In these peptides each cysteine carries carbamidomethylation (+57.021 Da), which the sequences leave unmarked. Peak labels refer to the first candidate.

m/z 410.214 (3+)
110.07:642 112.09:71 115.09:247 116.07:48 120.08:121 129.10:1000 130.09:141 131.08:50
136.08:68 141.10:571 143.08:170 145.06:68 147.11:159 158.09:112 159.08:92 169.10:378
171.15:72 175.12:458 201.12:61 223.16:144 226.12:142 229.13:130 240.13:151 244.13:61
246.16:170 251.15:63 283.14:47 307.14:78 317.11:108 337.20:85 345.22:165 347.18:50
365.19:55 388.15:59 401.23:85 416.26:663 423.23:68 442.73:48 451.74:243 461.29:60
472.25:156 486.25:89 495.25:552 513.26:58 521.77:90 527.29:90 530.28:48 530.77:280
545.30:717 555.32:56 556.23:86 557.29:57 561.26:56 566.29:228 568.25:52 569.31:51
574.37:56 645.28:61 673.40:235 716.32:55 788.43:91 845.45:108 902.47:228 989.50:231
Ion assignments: y1 +R at 175.12, y2 +A at 246.16, y3 +V at 345.22, y4 +A at 416.26, y5 +E at 545.30, y6 +K at 673.40, y6^2 at 337.20, y7 +D at 788.43, y8 +G at 845.45, y8^2 at 423.23, y9 +G at 902.47, y9^2 at 451.74, y10 +S at 989.50, y10^2 at 495.25, y11^2 +A at 530.77, y12^2 +A at 566.29, b2 +PA at 169.10, b3 +A at 240.13, y1-NH3 at 158.09, y2-NH3 at 229.13, y5-H2O at 527.29, y9-H2O^2 at 442.73, y10-H2O^2 at 486.25, y11-H2O^2 at 521.77, a2 at 141.10, int AA-CO at 115.09, int AS-CO at 131.08, int AA at 143.08, int SG at 145.06, int AS at 159.08, int DK at 244.13, int SGGD at 317.11, imm(R-NH3) at 112.09
Candidate: PAASGGDKEAVAR
P(correct): 99%
Modifications: none
Observed mass: 1227.620 Da
Termini: one end was not made by the enzyme
Stretches of unproven order: none

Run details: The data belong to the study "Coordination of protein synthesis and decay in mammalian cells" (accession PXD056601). Biological source: Mus musculus. The proteins were cleaved with trypsin. Spectra were acquired by HCD fragmentation; the instrument was Orbitrap Exploris 480.